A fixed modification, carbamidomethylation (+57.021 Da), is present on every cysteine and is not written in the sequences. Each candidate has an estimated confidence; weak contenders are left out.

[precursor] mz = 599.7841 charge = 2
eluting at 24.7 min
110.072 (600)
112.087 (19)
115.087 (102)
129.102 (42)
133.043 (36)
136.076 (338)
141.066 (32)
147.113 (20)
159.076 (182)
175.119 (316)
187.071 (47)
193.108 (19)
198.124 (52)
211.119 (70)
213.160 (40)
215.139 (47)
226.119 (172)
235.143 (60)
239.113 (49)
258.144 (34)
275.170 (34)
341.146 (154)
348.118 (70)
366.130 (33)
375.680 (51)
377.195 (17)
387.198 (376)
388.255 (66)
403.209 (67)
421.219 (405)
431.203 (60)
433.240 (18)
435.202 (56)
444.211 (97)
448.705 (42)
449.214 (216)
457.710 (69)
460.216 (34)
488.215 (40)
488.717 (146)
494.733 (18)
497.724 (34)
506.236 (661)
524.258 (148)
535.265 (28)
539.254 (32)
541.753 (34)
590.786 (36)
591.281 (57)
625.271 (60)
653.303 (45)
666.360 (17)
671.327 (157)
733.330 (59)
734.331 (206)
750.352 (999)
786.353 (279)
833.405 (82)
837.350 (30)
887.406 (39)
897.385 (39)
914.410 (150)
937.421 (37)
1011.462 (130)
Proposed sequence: [-17.0265]-QVTHPNYNSR - secure, 99%
Modifications: cyclisation to pyroglutamate on the N-terminus; Chemical formula: C51H75N17O17; Calculated mass: 1197.5527 Da; Share of listed intensity explained: 46%; Bond coverage: 7 of 9; From protein: Kallikrein-14 (KLK14, Q9P0G3); Residues: 113-122; Stretches of unproven order: Q1-V2, Y7-N8
Peak labels:
175.119,y1+
539.254,y4+
653.303,y5+
750.352,y6+
375.680,y6++
887.406,y7+
444.211,y7++
494.733,y8++
449.214,b4+
937.421,b8+
733.330,y6-NH3+
435.202,y7-H2O++
535.265,y9-H2O++
431.203,b4-H2O+
421.219,a4+
211.119,internal-TH-CO
239.113,internal-TH
110.072,immonium H
112.087,immonium R-NH3
136.076,immonium Y
Another precursor seems to contribute: DAPQDFHPDR (2+), giving b2+ 187.071, y3+ 387.198, y4+ 524.258, y5+ 671.327, y6+ 786.353, y7+ 914.410, y8+ 1011.462

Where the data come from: The biological material was derived from Homo sapiens. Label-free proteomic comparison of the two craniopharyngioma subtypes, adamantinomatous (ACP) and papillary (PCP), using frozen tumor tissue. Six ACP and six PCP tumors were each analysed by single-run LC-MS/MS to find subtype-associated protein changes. Experimental condition: material: tumor tissue; clinical group: adamantinomatous craniopharyngioma. Proteins were subjected to digestion with trypsin. The peptide ions were fragmented by HCD; the mass spectrometer was Q Exactive Plus.